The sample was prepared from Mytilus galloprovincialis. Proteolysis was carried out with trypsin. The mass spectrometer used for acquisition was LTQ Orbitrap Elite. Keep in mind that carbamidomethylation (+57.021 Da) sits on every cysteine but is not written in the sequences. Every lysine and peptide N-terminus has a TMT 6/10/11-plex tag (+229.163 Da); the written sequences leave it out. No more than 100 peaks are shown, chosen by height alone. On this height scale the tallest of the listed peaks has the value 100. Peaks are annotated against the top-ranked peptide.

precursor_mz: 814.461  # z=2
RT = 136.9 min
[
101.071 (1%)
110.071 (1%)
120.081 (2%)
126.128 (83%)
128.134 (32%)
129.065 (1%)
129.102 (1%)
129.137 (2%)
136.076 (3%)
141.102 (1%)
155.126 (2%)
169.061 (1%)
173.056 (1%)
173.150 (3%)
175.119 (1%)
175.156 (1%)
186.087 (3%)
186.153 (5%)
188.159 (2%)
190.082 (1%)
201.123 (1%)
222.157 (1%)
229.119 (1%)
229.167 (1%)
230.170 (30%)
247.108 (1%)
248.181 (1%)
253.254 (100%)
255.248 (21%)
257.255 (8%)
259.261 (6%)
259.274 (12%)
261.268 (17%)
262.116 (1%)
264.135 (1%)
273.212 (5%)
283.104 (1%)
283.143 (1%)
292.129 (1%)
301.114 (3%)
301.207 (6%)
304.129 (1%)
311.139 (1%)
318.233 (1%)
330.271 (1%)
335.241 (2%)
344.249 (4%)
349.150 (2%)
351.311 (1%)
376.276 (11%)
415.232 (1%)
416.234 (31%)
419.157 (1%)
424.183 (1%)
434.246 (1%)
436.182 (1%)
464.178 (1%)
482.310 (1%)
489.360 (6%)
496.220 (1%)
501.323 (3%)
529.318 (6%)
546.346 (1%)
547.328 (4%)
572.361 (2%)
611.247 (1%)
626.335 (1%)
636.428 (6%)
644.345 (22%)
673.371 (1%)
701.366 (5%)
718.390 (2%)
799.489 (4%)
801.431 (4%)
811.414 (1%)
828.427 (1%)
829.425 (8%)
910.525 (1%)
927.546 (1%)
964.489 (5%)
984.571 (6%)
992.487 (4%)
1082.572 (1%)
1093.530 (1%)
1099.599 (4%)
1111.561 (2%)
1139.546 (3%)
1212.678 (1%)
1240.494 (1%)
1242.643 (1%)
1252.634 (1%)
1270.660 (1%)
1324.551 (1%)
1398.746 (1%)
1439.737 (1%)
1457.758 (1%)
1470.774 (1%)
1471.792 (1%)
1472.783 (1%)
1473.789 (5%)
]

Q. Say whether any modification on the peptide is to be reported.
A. Yes, namely deamidation on N4.

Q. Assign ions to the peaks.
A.
mz,ion
376.276,y1
489.360,y2
636.428,y3
799.489,y4
927.546,y5
984.571,y6
1099.599,y7
1212.678,y8
301.207,b1
416.234,b2
529.318,b3
644.345,b4
701.366,b5
829.425,b6
992.487,b7
1139.546,b8
1252.634,b9
910.525,y5-NH3
1082.572,y7-NH3
626.335,b4-H2O
811.414,b6-H2O
273.212,a1
501.323,a3
673.371,a5
801.431,a6
964.489,a7
1111.561,a8
301.114,int(N(deam)GQ)
349.150,int(GQY)
464.178,int(N(deam)GQY)
496.220,int(GQYF)
101.071,imm. Q
120.081,imm. F
136.076,imm. Y
230.170,cleaved tag
126.128,reporter
128.134,reporter
129.137,reporter

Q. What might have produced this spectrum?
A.
- ADLN(deam)GQYFLK [99%]

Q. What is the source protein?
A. Fibrinogen C-terminal domain-containing protein (MGAL_10B007936, A0A8B6EF54), residues 200 to 209 (other genes whose proteins hold it: 8).